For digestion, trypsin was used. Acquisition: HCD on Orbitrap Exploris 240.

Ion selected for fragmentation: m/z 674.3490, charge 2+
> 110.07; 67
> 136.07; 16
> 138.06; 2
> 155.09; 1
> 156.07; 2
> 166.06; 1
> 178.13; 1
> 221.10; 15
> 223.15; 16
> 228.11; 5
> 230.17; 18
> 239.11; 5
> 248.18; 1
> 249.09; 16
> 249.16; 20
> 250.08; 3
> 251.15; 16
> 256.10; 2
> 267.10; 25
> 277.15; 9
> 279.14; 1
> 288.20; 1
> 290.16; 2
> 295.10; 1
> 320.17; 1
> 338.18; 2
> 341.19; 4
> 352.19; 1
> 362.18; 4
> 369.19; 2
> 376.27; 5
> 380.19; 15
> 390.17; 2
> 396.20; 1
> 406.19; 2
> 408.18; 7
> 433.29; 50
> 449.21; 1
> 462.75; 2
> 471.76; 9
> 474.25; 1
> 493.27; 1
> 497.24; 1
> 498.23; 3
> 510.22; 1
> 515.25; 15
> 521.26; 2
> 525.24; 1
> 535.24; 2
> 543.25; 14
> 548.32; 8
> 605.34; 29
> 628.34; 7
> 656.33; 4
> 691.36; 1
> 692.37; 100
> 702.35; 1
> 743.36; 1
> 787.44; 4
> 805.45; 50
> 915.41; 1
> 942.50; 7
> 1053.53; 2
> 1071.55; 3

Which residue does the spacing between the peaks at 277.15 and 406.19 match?
Gap: 129.04 | Match: glutamate (E) | Residue mass: 129.04

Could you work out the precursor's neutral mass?
1346.683 Da, calculated as (m/z − 1.00728) × 2.

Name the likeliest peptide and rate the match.
YLEHLSGDGK(tmt)
Confidence in the match: 99%

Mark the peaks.
y5 at 692.37 | immonium H at 110.07 | y2 at 433.29 | y6 at 805.45 | y4 at 605.34 | int EH at 267.10 | a2 at 249.16 | tag ion at 230.17 | int HL at 251.15 | int HL-CO at 223.15 | int EH-H2O at 249.09 | immonium Y at 136.07 | a4 at 515.25 | int LEH at 380.19 | b4 at 543.25 | y7++ at 471.76 | b2 at 277.15 | y3 at 548.32 | a5 at 628.34 | y7 at 942.50 | int EH-CO at 239.11 | y1 at 376.27 | int LEH-H2O at 362.18 | b5 at 656.33 | y6-H2O at 787.44 | y8 at 1071.55 | y7-H2O++ at 462.75 | b3 at 406.19 | y8-H2O at 1053.53 | y5-NH3++ at 338.18 | b8 at 915.41 | b6 at 743.36 | int LEHL at 493.27 | b4-H2O at 525.24

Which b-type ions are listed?
b2, b3, b4, b5, b6 and b8.